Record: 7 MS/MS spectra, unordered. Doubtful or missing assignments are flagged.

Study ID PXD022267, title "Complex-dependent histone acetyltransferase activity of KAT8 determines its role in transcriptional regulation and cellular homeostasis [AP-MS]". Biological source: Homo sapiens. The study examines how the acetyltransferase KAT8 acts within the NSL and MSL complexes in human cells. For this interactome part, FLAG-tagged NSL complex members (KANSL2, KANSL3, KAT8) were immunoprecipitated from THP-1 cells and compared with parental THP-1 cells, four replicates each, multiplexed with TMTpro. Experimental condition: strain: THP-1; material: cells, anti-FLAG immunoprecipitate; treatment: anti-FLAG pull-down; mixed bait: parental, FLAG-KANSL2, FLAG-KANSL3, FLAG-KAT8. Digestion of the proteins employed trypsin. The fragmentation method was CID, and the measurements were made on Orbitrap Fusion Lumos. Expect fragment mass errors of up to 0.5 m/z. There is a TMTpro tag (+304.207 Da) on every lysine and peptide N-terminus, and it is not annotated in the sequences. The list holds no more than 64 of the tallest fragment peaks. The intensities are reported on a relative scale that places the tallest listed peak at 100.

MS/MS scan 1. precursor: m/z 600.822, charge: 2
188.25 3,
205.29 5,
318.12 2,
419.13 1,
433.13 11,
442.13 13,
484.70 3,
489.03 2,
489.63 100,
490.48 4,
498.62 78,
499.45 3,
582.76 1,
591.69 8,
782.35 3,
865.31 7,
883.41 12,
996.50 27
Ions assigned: b6 = 996.50, b5 = 883.41, parent-H2O(2+) = 591.69, b5-H2O = 865.31, b4 = 782.35, y2 = 318.12, y3 = 419.13
Putative IDs: {"SGFWTIW": 0.98}

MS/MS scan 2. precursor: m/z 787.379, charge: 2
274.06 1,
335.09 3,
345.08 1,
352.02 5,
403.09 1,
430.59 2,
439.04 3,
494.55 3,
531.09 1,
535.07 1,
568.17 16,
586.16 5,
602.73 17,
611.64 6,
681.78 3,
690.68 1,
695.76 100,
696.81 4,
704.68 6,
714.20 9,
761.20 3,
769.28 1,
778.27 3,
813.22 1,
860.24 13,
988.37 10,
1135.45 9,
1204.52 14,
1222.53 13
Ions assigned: y4-H2O = 568.17, b8-H2O = 1204.52, b8 = 1222.53, b5 = 860.24, b6 = 988.37, b7 = 1135.45, y5 = 714.20, y4 = 586.16, y2 = 352.02, parent-H2O(2+) = 778.27, y3 = 439.04, b4 = 761.20, y2-NH3 = 335.09
Putative IDs: {"DDPEVQFSWF": 0.99}

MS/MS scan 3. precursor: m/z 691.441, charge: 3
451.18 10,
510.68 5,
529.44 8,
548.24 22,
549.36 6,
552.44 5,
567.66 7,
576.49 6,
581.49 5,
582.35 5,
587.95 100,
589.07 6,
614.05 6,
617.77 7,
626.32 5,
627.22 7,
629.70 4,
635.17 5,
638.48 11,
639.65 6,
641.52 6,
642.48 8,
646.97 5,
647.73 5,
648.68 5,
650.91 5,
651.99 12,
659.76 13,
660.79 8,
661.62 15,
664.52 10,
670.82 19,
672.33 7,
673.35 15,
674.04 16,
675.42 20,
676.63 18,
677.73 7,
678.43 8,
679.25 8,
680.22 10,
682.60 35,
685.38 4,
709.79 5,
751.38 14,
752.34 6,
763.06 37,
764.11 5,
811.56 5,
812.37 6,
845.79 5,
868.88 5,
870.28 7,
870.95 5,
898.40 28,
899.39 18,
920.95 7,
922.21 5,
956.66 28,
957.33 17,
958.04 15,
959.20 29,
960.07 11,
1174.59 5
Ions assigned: y5(2+) = 587.95, b8(2+) = 763.06, b5 = 898.40, y2 = 548.24, b5 iso1 = 899.39, y6(2+) = 661.62, b4 = 751.38, y1 = 451.18, b4 iso1 = 752.34, y2 iso1 = 549.36, b9(2+) = 811.56, y5 = 1174.59
Putative IDs: {"SVFIFPPKPK": 0.95}

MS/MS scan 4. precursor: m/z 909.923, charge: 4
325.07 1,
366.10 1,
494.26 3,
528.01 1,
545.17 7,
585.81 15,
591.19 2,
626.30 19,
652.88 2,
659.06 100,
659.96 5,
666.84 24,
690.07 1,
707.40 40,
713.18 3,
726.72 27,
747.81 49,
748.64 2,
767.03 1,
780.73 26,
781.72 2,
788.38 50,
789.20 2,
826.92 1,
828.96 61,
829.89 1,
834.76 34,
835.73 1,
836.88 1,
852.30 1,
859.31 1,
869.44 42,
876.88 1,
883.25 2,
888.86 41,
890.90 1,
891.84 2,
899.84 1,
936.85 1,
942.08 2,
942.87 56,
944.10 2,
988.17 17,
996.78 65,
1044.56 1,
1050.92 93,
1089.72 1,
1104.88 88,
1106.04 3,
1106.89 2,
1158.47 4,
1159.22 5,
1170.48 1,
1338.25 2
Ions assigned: none made
Putative IDs: none found

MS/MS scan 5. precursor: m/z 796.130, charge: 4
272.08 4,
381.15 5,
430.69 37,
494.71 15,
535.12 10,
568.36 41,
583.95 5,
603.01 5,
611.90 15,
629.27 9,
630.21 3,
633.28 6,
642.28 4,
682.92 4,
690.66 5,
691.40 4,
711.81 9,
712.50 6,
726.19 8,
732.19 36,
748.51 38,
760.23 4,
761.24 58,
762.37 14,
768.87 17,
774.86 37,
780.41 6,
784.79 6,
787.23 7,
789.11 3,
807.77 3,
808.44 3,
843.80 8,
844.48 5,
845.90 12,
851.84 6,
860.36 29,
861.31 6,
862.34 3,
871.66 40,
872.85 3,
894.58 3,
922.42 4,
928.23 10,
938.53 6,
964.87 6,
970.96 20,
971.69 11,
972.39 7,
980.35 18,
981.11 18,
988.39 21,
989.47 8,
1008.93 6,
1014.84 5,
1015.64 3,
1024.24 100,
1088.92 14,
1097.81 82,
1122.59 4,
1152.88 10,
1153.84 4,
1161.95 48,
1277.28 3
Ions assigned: y17(2+) = 1024.24, y18(2+) = 1097.81, b4 = 761.24, y19(2+) = 1161.95, b7(2+) = 568.36, y15(2+) = 871.66, y13(2+) = 748.51, y19(3+) = 774.86, b5(2+) = 430.69, y18(3+) = 732.19, b5 = 860.36, b6 = 988.39, y16(2+) = 980.35, b6(2+) = 494.71, b8(2+) = 611.90, y18-NH3(2+) or y18-H2O(2+) = 1088.92, b4 iso1 = 762.37, b2 = 535.12, y19-H2O(2+) or y19-NH3(2+) = 1152.88, y5 = 629.27, b6 iso1 = 989.47, b5 iso1 = 861.31, y11(2+) = 633.28, y8 = 938.53, y10(2+) = 583.95, y12(2+) = 690.66, y2 = 272.08, b16(2+) = 1122.59, y5 iso1 = 630.21, b19(2+) = 1277.28
Putative IDs: {"DDPEVQFSW[+31.9898]FVDDVEVHTAQTQPR": 0.90}

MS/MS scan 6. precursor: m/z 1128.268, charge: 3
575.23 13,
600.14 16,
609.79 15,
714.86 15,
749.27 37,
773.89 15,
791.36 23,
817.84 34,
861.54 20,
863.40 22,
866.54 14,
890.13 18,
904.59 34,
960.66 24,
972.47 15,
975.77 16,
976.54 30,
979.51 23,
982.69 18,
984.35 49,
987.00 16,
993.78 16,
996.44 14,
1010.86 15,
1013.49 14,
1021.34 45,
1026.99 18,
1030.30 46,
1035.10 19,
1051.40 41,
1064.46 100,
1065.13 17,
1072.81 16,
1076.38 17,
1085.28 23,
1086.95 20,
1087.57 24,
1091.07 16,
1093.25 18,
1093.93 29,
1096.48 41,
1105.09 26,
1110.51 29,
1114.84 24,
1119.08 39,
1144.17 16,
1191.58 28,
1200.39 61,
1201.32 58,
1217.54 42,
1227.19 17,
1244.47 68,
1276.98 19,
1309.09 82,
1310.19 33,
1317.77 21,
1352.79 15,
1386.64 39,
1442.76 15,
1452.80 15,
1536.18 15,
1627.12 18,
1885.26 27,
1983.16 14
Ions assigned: b24(2+) = 1244.47, b23(2+) = 1200.39, b10 = 1217.54, b20(2+) = 1051.40, y10 = 1096.48, y7 = 749.27, b23-H2O(2+) = 1191.58, b25(2+) = 1317.77, b22(2+) = 1144.17, b13 = 1442.76
Putative IDs: {"LVATSPGSSLPGATSASSLLQGLSFSLQDISS": 0.60, "none of these": 0.40}

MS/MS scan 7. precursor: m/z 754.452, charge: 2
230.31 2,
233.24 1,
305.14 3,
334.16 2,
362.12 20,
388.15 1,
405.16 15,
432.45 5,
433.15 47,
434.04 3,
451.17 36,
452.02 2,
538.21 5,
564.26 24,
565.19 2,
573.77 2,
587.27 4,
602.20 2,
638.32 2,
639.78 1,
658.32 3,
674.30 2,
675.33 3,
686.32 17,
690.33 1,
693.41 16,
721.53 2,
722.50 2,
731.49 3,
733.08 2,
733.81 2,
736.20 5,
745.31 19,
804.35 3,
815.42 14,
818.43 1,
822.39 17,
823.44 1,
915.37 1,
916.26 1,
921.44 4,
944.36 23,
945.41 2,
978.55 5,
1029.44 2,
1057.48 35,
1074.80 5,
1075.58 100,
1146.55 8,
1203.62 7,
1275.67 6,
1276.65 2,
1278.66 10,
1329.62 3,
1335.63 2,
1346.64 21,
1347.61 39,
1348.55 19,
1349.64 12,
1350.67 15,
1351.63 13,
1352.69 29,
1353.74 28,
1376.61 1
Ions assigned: y7 = 1075.58, b2 = 433.15, y1 = 451.17, b8 = 1057.48, y2 = 564.26, b7 = 944.36, b1 = 362.12, parent-H2O(2+) = 745.31, y4 = 822.39, b5 = 686.32, y3 = 693.41, a2 = 405.16, b6 = 815.42, y8 = 1146.55, y7(2+) = 538.21, y6 = 978.55, b4 = 587.27, y5 = 921.44, a5 = 658.32, b2 iso1 = 434.04, y4-H2O = 804.35, y3-H2O = 675.33, y2 iso1 = 565.19, y8(2+) = 573.77, b7 iso1 = 945.41, a1 = 334.16, y1 iso1 = 452.02, y4 iso1 = 823.44
Putative IDs: {"GAPGVEEIK": 0.99}